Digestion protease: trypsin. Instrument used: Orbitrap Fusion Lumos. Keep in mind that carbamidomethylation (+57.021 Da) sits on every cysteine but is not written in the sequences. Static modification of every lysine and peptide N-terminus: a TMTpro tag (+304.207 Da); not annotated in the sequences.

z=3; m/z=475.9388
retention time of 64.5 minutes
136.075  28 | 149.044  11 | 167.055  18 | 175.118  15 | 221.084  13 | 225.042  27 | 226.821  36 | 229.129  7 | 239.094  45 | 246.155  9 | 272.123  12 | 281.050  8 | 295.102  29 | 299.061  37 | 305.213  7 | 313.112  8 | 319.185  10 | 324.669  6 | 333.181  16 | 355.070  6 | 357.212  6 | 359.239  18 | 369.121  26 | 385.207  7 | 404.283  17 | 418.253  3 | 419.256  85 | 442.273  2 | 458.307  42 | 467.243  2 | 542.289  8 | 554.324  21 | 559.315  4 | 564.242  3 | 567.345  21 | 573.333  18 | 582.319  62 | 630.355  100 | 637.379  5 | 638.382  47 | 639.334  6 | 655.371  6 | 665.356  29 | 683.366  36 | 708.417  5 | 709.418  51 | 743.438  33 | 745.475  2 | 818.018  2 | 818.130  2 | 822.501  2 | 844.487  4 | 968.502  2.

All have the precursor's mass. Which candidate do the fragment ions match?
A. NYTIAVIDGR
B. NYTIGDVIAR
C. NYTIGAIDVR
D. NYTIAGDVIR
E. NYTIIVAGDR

Candidate B. Matches (b and y ions) = 8 for A, 12 for B, 8 for C, 8 for D and 7 for E.

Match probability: 0.99
Annotation:
136.075	imm(Y)
175.118	y1
229.129	y2-NH3
246.155	y2
272.123	internal GDV
305.213	cleaved tag
359.239	y3
385.207	internal IGDV
419.256	b1
458.307	y4
554.324	a2
573.333	y5
582.319	b2
630.355	y6
655.371	a3
665.356	b3-H2O
683.366	b3
743.438	y7
844.487	y8
968.502	b6